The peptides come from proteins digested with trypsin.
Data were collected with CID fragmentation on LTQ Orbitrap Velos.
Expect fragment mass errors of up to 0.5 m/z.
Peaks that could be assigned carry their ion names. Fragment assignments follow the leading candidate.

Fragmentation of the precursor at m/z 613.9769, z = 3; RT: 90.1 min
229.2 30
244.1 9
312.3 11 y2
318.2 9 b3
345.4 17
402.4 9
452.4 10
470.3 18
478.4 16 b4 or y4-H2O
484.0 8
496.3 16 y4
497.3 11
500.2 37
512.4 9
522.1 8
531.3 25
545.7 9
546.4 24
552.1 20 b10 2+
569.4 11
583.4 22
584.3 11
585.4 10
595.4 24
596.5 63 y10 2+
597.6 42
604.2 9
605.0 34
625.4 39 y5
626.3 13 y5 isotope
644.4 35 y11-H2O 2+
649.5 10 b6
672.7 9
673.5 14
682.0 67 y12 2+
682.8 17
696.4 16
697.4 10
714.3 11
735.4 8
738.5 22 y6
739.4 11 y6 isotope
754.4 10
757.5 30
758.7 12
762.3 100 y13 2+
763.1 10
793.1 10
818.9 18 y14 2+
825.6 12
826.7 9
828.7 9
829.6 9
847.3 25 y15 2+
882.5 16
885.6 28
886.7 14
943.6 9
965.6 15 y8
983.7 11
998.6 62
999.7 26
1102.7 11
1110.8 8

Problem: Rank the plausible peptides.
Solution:
- FGLC(+57.02)GNPENLIEALHR 99%